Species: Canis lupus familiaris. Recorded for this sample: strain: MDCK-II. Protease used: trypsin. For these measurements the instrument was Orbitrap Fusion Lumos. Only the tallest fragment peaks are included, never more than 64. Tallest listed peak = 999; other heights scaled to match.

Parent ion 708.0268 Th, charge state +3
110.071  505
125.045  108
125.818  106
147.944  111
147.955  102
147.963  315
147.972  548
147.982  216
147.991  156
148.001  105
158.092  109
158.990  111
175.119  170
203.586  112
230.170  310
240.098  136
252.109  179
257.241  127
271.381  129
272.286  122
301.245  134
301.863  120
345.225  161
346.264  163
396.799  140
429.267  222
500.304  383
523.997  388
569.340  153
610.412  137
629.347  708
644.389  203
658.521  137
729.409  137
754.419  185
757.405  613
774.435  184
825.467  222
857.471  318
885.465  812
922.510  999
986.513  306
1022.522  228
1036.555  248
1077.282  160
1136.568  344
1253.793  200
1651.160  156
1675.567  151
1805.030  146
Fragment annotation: 110.071 (Imm-H), 158.092 (y1-NH3), 175.119 (y1), 230.170 (whole tag), 429.267 (b2), 500.304 (b3), 569.340 (y5-CH4SO), 629.347 (b4), 729.409 (a5), 754.419 (y7-CH4SO), 757.405 (b5), 857.471 (a6), 885.465 (b6), 922.510 (y9-CH4SO), 986.513 (y9), 1022.522 (b7), 1036.555 (y10-CH4SO), 1136.568 (b8)
Candidate: [TMT6plex]-AQAEQQHNPAANPTM[Oxidation]IR
Certainty: very strong, 99%
Could also be: none
Modifications: a TMT 6/10/11-plex tag on the N-terminus and oxidation on M15 | Mass error: -0.1 ppm | Share of listed intensity explained: 55% | Bonds covered: 8 of 16 | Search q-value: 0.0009 | Protein's organism: Canis lupus | Measured neutral mass: 2121.059 Da